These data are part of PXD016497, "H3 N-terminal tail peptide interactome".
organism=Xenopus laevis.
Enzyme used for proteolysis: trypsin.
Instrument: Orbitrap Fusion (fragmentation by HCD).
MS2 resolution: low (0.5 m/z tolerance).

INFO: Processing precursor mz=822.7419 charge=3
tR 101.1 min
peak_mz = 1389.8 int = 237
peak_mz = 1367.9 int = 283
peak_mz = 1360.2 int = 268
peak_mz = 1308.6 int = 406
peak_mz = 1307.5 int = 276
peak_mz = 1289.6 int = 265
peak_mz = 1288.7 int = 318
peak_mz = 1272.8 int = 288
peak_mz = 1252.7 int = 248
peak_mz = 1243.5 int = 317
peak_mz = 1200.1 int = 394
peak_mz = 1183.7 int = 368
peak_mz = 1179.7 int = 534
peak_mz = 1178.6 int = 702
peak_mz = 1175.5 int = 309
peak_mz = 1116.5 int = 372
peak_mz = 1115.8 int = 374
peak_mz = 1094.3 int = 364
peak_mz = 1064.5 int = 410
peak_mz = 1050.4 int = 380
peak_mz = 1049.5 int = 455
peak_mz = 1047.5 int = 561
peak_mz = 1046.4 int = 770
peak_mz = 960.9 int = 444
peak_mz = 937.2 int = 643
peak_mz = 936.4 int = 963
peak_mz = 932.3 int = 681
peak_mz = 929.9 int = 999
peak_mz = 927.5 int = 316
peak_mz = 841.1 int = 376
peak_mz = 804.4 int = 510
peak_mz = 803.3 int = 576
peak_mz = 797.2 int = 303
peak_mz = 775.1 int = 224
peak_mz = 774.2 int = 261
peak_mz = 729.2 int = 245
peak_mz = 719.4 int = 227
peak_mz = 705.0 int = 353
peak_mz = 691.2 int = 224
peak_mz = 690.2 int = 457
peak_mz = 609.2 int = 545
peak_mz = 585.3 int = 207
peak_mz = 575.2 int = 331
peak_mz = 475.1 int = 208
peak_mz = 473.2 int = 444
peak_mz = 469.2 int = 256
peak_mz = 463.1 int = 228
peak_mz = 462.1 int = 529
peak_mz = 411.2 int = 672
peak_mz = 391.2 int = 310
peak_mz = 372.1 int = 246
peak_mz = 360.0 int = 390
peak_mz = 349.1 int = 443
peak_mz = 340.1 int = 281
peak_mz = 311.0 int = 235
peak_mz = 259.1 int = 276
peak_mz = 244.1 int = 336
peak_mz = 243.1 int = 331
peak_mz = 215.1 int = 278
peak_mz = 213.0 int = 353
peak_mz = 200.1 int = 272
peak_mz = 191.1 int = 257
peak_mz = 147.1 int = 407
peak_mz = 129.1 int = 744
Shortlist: {"AFKDIDIENLEELDPDFIMAK": "very high, 99%"}
Precursor mass error: +0.1 ppm
Cleavages seen: 13 of 20
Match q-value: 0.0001
Neutral mass: 2465.204 Da
Stretches of unproven order: A1-I5, P15-D16, F17-I18, M19-A20
Assigned peaks:
| m/z | ion |
|---|---|
| 936.4 | y_8 |
| 1046.4 | b_9 |
| 1178.6 | y_10 |
| 932.3 | b_8 |
| 411.2 | y_7++ |
| 937.2 | y_8 13C |
| 803.3 | b_7 |
| 1047.5 | b_9 13C |
| 609.2 | y_5 |
| 1179.7 | y_10 13C |
| 462.1 | b_4 or y_4 |
| 690.2 | b_6 |
| 1049.5 | y_9 |
| 349.1 | y_3 |
| 147.1 | y_1 |
| 1050.4 | y_9 13C |
| 575.2 | b_5 |
| 1288.7 | b_11 |
| 1307.5 | y_11 |
| 200.1 | y_2-H2O |
| 1289.6 | b_11 13C |
| 191.1 | a_2 |
| 691.2 | b_6 13C |